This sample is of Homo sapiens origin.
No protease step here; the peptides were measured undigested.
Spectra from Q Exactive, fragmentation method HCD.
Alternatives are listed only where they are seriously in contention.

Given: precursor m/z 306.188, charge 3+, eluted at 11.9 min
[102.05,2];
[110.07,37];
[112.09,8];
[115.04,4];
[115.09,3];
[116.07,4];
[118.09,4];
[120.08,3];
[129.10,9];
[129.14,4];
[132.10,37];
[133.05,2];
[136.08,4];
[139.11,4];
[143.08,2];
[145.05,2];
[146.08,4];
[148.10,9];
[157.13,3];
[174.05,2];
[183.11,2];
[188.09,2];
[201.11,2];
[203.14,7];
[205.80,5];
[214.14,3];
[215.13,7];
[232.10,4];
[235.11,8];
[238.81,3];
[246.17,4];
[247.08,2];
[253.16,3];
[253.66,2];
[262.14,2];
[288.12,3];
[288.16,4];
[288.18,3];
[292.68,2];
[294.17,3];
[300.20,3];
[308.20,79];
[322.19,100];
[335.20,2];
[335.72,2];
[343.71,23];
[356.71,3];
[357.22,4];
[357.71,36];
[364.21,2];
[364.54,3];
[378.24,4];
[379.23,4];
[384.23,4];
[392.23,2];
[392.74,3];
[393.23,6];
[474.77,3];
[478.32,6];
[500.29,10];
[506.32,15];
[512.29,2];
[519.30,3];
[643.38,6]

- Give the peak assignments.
  y1 = 132.10; y2 = 203.14; b2 = 294.17; b4 = 506.32; b4++ = 253.66; b5 = 643.38; b5++ = 322.19; b6++ = 357.71; b7++ = 393.23; b7-H2O++ = 384.23; a4 = 478.32; internal-AA-CO = 115.09; internal-AA = 143.08; imm. H = 110.07; imm. R-NH3 = 112.09

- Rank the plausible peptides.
  HRLVHAAL - 0.95